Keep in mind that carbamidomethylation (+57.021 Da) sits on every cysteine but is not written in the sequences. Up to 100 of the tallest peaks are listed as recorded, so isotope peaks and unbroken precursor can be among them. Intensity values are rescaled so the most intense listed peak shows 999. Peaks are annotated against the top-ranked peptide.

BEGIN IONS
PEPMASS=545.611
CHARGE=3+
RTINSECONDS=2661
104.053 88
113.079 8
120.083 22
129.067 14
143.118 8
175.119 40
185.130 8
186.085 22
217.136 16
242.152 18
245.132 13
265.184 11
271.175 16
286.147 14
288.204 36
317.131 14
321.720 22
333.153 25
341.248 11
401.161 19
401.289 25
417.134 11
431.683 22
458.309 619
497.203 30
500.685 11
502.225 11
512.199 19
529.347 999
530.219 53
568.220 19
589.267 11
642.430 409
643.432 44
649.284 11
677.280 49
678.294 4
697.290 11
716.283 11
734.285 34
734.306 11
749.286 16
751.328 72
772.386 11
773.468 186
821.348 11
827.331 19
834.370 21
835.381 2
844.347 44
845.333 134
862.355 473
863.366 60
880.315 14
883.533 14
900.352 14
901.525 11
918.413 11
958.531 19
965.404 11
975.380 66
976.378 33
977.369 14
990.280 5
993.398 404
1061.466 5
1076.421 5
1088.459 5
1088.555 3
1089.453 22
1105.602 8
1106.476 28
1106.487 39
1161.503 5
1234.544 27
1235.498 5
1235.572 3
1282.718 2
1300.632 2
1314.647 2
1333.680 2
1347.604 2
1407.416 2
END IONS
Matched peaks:
175.119: y1 +R
288.204: y2 +L
401.289: y3 +I
458.309: y4 +G
529.347: y5 +A
642.430: y6 +L
321.720: y6++
773.468: y7 +M
901.525: y8 +Q
401.161: b4
530.219: b5 +E
677.280: b6 +F
734.306: b7 +G
862.355: b8 +Q
993.398: b9 +M
1106.487: b10 +L
1234.544: b12 +AG
271.175: y2-NH3
512.199: b5-H2O
716.283: b7-H2O
844.347: b8-H2O
845.333: b8-NH3
975.380: b9-H2O
1088.459: b10-H2O
1089.453: b10-NH3
143.118: a2
649.284: a6
834.370: a8
965.404: a9
129.067: internal AG
185.130: internal LA
217.136: internal ML-CO
242.152: internal LAG
245.132: internal ML
317.131: internal GQM
104.053: Imm-M
120.083: Imm-F
643.432: y6 isotope
835.381: a8 isotope
863.366: b8 isotope
976.378: b9-H2O isotope
Suggested sequence: LGDDEFGQMLAGILR - confident
Formula: C71H115N19O23S
Cleavages seen: 11 of 14
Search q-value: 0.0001
Observed mass: 1633.811 Da

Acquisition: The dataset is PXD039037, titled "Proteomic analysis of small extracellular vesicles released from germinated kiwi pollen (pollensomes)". Derived from Actinidia chinensis. EVs pelleted by ultracentrifugation (100000 g) from germination medium, lysed in RIPA, S-trap trypsin digestion, RP-HPLC (C18 microflow) on TripleTOF 6600+, data-dependent acquisition (Top 30). Experimental condition: material: extracellular vesicles from pollen; treatment: germinated pollen; medium: germination medium (10% sucrose, boric acid, calcium nitrate). Enzyme used for proteolysis: trypsin. Note that the instrument was TripleTOF 6600.